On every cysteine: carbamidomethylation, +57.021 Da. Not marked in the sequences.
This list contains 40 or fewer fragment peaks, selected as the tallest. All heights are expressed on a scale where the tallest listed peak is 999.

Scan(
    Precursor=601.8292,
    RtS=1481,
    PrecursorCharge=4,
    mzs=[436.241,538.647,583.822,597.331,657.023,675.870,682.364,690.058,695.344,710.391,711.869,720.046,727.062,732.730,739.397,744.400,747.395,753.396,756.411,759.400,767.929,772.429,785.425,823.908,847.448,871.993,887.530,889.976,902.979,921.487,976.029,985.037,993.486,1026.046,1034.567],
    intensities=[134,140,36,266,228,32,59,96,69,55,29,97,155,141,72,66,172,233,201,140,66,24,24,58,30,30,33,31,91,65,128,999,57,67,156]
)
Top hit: HAQVPEEARELEKELRQITK, probability 0.99
Modifications: none
Formula: C103H174N32O34
Theoretical neutral mass: 2403.2870 Da
Precursor error: +0.3 ppm
Cleavages seen: 10 of 19
Protein's organism: Arabidopsis thaliana
Precursor neutral mass: 2403.288 Da
Fragment assignments:
538.647 → y13(3+)
597.331 → precursor-18(4+)
657.023 → y16(3+)
690.058 → y17(3+)
695.344 → b12(2+)
732.730 → y18(3+)
753.396 → b19(3+)
756.411 → y19(3+)
759.400 → b13(2+)
823.908 → b14(2+)
871.993 → y14(2+)
887.530 → y7
976.029 → y16-18(2+)
985.037 → y16(2+)
1026.046 → y17-17(2+)
1034.567 → y17(2+)

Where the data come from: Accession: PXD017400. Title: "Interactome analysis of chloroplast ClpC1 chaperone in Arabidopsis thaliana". Derived from Arabidopsis thaliana. Sample conditions: material: rosette leaf, StrepTactin affinity eluate. Digestion: trypsin. The measurements were made on Q Exactive.